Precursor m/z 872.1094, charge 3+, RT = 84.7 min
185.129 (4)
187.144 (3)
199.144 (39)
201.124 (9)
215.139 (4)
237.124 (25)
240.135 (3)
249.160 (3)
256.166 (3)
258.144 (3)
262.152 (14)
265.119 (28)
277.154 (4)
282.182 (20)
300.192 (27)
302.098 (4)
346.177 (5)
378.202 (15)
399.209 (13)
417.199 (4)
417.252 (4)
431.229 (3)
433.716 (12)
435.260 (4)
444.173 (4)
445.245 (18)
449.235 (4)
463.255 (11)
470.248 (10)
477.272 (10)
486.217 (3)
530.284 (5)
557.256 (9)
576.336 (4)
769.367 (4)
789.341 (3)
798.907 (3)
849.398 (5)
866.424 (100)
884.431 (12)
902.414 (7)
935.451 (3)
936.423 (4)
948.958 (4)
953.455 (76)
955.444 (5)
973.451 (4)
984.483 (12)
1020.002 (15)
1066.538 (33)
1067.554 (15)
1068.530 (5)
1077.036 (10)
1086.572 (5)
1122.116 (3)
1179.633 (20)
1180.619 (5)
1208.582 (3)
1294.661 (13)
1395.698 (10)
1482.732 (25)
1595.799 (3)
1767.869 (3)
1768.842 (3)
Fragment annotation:
866.42  y8
953.46  y9
199.14  b2
1066.54  y10
265.12  int. TY
300.19  b3
237.12  int. TY-CO
1482.73  y14
1179.63  y11
282.18  b3-H2O
445.25  b4-H2O
1020.00  y20²⁺
378.20  int. TYI
262.15  y2
399.21  y3
1294.66  y12
984.48  y19²⁺
433.72  y8²⁺
884.43  y17²⁺
463.26  b4
470.25  y4
477.27  int. VTYI
1395.70  y13
201.12  int. VT
849.40  y8-NH3
417.20  int. DIST
435.26  a4
277.15  int. YI
769.37  y7
302.10  int. EGD
948.96  y18²⁺
185.13  int. IA
936.42  y9-NH3
576.34  b5
1767.87  y17
1595.80  y15
249.16  int. YI-CO
256.17  int. IAA
1208.58  y23²⁺
935.45  y9-H2O
Match: VVTYIAAEGDISTDLLSPGNQAHSR (99%)
Modified residues: none; Theoretical neutral mass: 2613.3035 Da; Precursor mass error: +1.1 ppm; Cleavages seen: 19 of 24; Protein match: Aconitase (Pden_4567, A1BAT6); Residues: 174-198; Species: Paracoccus denitrificans; Observed mass: 2613.306 Da; Residues the ladder does not order: G9-D10, G19-Q21, S24-R25

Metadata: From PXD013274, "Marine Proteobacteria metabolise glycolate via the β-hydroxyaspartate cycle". The sample was obtained from Paracoccus denitrificans PD1222. Sample details: strain: PD1222; material: cells; time: mid-exponential phase; extract: SDS lysate, tryptic peptides (SP3). Protein cleavage by trypsin. For these measurements the instrument was Q Exactive.